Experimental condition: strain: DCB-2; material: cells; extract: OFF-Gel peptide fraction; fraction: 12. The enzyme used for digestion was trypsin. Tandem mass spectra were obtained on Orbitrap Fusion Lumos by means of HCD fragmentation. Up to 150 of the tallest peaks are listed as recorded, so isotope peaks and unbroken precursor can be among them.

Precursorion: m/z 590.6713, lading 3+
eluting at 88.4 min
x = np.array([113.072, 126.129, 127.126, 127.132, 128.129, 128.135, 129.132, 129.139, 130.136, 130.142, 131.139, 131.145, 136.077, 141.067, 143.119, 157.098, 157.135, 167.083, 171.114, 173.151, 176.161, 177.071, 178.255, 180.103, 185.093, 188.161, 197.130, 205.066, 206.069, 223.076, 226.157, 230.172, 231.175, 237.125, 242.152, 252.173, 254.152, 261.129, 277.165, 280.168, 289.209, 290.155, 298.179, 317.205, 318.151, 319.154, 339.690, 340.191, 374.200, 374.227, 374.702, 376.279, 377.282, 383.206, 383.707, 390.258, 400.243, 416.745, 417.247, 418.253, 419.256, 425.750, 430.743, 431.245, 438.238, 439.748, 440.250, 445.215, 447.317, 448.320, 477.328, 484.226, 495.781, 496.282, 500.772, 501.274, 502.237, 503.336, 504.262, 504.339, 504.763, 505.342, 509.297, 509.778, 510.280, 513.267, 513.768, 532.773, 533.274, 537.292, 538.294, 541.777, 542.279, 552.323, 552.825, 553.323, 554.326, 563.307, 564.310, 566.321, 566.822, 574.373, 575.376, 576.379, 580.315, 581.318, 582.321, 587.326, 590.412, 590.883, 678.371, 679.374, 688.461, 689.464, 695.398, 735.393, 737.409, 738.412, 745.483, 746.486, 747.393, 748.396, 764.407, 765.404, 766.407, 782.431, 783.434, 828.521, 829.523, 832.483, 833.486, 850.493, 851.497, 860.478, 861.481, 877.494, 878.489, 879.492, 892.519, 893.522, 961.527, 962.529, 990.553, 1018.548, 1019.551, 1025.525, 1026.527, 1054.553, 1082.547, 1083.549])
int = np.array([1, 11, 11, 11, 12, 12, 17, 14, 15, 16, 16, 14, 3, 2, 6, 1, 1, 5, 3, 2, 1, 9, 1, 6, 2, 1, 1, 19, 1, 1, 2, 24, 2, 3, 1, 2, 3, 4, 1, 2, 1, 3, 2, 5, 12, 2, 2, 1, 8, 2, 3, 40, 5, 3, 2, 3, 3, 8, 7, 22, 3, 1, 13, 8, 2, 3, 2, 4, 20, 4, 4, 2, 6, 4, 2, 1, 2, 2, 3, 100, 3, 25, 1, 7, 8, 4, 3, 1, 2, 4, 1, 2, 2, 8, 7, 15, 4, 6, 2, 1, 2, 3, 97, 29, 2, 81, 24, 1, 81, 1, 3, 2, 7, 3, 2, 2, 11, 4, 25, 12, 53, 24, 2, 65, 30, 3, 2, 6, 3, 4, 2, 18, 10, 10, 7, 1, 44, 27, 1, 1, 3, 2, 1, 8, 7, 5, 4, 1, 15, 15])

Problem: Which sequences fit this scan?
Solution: [+229.1629]-STYPSLM[+15.9949]GLAGAK[+229.1629]
Match probability: 99%
Other contenders: none in contention

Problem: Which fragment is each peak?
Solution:
- tag reporter, 126.13
- tag reporter, 127.13
- tag reporter, 127.13
- tag reporter, 128.13
- tag reporter, 128.14
- tag reporter, 129.13
- tag reporter, 129.14
- tag reporter, 130.14
- tag reporter, 130.14
- tag reporter, 131.14
- tag reporter, 131.15
- immonium Y, 136.08
- int. GL-CO, 143.12
- int. PS-CO, 157.10
- int. PS-H2O, 167.08
- int. GL, 171.11
- int. M[+15.9949]G-CO, 177.07
- int. PS, 185.09
- int. M[+15.9949]G, 205.07
- int. M[+15.9949]G isotope, 206.07
- whole tag, 230.17
- whole tag isotope, 231.18
- int. GLA, 242.15
- int. LM[+15.9949], 261.13
- int. PSL-H2O, 280.17
- a1, 289.21
- int. PSL, 298.18
- b1, 317.21
- int. LM[+15.9949]G, 318.15
- int. LM[+15.9949]G isotope, 319.15
- y1, 376.28
- y1 isotope, 377.28
- a2, 390.26
- b2-H2O, 400.24
- b2, 418.25
- b2 isotope, 419.26
- int. PSLM[+15.9949], 445.22
- y2, 447.32
- y2 isotope, 448.32
- int. PSLM[+15.9949]G, 502.24
- y3, 504.34
- y3 isotope, 505.34
- a3, 553.32
- a3 isotope, 554.33
- b3-H2O, 563.31
- b3-H2O isotope, 564.31
- y4, 575.38
- y4 isotope, 576.38
- b3, 581.32
- b3 isotope, 582.32
- b4, 678.37
- b4 isotope, 679.37
- y5, 688.46
- y5 isotope, 689.46
- a5, 737.41
- a5 isotope, 738.41
- y6, 745.48
- y6 isotope, 746.49
- b5-H2O, 747.39
- b5-H2O isotope, 748.40
- b5, 765.40
- b5 isotope, 766.41
- y7-CH4SO, 828.52
- y7-CH4SO isotope, 829.52
- a6, 850.49
- a6 isotope, 851.50
- b6-H2O, 860.48
- b6-H2O isotope, 861.48
- b6, 878.49
- b6 isotope, 879.49
- y7, 892.52
- y7 isotope, 893.52
- b7-CH4SO, 961.53
- b7-CH4SO isotope, 962.53
- b8-CH4SO, 1018.55
- b8-CH4SO isotope, 1019.55
- b7, 1025.53
- b7 isotope, 1026.53
- a8, 1054.55
- b8, 1082.55
- b8 isotope, 1083.55

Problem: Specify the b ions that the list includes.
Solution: b1, b2, b3, b4, b5, b6, b7 and b8.

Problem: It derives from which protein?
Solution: Farnesyl diphosphate synthase (Dhaf_3491, B8FQ48), residues 242 to 254.

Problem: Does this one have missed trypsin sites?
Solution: No, none.